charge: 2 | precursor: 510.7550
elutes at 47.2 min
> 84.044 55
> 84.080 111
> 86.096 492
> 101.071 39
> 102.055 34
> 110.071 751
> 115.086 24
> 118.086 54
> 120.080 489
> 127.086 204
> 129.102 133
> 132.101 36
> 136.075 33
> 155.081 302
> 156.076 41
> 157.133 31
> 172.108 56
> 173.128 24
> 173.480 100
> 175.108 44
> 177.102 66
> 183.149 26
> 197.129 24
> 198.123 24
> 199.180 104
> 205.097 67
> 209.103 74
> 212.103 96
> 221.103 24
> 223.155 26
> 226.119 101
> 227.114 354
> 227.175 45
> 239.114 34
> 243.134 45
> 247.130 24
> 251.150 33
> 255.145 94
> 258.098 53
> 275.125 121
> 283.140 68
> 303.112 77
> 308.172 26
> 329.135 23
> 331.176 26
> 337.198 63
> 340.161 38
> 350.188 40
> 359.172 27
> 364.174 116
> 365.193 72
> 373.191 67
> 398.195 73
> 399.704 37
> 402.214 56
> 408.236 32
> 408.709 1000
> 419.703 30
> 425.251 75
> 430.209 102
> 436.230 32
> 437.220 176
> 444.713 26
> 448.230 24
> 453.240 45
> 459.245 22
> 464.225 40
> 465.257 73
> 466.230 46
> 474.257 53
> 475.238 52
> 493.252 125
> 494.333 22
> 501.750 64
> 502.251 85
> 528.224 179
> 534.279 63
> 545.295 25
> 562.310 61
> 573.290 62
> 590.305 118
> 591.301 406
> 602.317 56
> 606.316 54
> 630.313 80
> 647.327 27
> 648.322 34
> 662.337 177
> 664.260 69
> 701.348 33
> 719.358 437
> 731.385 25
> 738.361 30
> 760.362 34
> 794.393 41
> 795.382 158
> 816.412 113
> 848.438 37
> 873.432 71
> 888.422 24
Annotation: 227.114: y2, 364.174: y3, 534.279: y5, 591.301: y6, 662.337: y7, 719.358: y8, 816.412: y9, 408.709: y9^2, 873.432: y10, 437.220: y10^2, 205.097: b2, 359.172: b4, 430.209: b5, 794.393: b9, 466.230: b10^2, 209.103: y2-18, 459.245: y4-18, 177.102: a2, 331.176: a4, 402.214: a5, 501.750: prec-18^2, 127.086: GP-28 internal, 155.081: GP internal, 212.103: GPG internal, 223.155: LH-28 internal, 226.119: PGA internal, 247.130: HH-28 internal, 251.150: LH internal, 275.125: HH internal, 283.140: GPGA internal, 308.172: GLH internal, 340.161: PGAGG internal, 365.193: GGLH internal, 86.096: imm L/I, 110.071: imm H, 120.080: imm F
ID: FGPGAGGLHHA
Confidence in the match: near certain, 99%
Monoisotopic mass: 1019.4937 Da
Error: +1.7 ppm
Bond coverage: 9 of 10
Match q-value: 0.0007
From protein: Zinc finger protein ZIC 2 (ZIC2, O95409)
Residues whose order the peaks leave open: G7-L8

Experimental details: Organism(s): Homo sapiens. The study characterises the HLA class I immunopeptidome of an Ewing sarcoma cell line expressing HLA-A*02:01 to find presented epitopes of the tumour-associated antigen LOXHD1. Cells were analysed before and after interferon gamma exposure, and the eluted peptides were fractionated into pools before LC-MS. Sample details: run type: fraction series; strain: SK-N-MC expressing HLA-A*02:01; material: cells; health: Ewing sarcoma; treatment: interferon gamma; dose: 100 IU/mL; time: 24 h; extract: HLA class I peptides (bb7.2 immunoprecipitation); fraction: 9. Enzyme field: none; sample not digested. The peptide ions were fragmented by HCD; the mass spectrometer was Orbitrap Fusion.